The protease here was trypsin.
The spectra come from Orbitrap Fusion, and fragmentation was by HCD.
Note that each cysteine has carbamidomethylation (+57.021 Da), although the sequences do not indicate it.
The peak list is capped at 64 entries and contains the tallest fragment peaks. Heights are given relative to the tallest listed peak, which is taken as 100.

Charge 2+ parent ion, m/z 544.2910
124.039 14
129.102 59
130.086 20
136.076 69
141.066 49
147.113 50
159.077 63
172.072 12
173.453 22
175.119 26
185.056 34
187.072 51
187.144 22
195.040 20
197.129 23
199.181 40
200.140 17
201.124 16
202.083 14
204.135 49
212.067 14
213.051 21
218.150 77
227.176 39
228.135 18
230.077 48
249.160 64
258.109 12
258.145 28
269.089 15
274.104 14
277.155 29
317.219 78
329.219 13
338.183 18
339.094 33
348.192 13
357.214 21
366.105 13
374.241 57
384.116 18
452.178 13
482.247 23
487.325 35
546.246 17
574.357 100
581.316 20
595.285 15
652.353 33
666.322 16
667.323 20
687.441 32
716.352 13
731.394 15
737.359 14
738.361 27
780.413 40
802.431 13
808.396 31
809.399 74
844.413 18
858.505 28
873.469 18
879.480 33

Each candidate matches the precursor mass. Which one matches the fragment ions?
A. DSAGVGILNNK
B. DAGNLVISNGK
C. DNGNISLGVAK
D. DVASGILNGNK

DNGNISLGVAK, option C.

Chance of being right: 0.99
Assignments:
- 129.102: y1-H2O
- 130.086: y1-NH3
- 147.113: y1
- 200.140: y2-H2O
- 201.124: y2-NH3
- 202.083: a2
- 212.067: b2-H2O
- 213.051: b2-NH3
- 218.150: y2
- 228.135: GVA internal
- 230.077: b2
- 258.145: SLG internal
- 269.089: b3-H2O
- 317.219: y3
- 357.214: y4-NH3
- 374.241: y4
- 384.116: b4-NH3
- 487.325: y5
- 574.357: y6
- 687.441: y7
- 858.505: y9